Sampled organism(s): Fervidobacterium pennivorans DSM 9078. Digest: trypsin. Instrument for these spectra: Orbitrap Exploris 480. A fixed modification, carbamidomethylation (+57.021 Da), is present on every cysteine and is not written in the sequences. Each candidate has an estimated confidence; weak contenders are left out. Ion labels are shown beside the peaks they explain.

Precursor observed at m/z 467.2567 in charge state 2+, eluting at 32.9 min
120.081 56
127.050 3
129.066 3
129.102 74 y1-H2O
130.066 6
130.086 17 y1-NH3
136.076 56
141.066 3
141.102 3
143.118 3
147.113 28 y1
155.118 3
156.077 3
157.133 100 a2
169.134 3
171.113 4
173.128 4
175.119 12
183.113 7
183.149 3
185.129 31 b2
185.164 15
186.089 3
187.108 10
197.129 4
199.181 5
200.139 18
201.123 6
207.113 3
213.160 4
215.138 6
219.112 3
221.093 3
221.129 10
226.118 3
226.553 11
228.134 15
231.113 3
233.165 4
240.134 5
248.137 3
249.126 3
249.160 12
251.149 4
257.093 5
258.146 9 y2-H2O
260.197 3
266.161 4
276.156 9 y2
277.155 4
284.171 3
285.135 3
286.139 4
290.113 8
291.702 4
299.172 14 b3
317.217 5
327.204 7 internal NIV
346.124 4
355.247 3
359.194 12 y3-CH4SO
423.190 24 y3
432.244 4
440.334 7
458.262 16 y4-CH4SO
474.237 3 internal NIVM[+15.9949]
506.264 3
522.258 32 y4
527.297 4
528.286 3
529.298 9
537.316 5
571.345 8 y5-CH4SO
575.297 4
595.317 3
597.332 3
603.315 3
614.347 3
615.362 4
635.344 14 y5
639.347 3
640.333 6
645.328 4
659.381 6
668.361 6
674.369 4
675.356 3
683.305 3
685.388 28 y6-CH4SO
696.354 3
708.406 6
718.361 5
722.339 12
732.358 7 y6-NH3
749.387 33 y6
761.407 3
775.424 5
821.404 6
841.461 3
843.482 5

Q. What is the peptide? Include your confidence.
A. ALNIVM[+15.9949]EK, probability 99%

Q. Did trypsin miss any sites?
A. No.

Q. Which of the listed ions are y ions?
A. y1, y2, y3, y4, y5 and y6.